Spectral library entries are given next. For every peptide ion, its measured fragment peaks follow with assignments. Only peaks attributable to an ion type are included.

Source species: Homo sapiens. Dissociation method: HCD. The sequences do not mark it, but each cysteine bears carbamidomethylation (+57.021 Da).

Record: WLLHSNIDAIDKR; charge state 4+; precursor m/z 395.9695
734.361; 0.09 b6-NH3
717.389; 0.23 y6
602.368; 0.20 y5
531.329; 0.16 y4
418.243; 0.53 y3
390.210; 0.09 y10+++
364.234; 0.08 internal-LLH
303.215; 1.00 y2
301.686; 0.18 y5++
272.176; 0.10 a2
266.167; 0.08 y4++
175.120; 0.64 y1
159.092; 0.71 Imm-W
158.093; 0.07 y1-NH3
143.598; 0.07 y2-NH3++
110.072; 0.88 Imm-H
Confidence in the match: near certain

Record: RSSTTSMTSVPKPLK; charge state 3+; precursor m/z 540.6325
1038.496; 0.12 b10
1010.492; 0.14 a10
921.412; 0.31 b9-H2O
869.549; 0.22 y8
852.397; 0.08 b8
834.388; 0.10 b8-H2O
768.503; 0.23 y7
751.344; 0.44 b7
723.348; 0.24 a7
681.470; 0.09 y6
620.302; 0.77 b6
602.291; 0.43 b6-H2O
592.305; 0.11 a6
582.400; 0.91 y5
533.269; 0.16 b5
515.260; 0.17 b5-H2O
505.273; 0.06 a5
485.347; 0.08 y4
461.208; 0.11 b9-H2O++
436.296; 0.11 internal-PKPL
432.221; 0.07 b4
426.699; 0.07 b8++
417.694; 0.06 b8-H2O++
357.251; 1.00 y3
339.241; 0.19 y3-H2O
301.649; 0.10 b6-H2O++
291.703; 0.07 y5++
260.198; 0.06 y2
226.156; 0.44 internal-PK
211.145; 0.14 internal-PL
183.150; 0.11 internal-PL-CO
147.113; 0.23 y1
130.087; 0.14 y1-NH3
129.103; 0.41 y1-H2O
Confidence in the match: near certain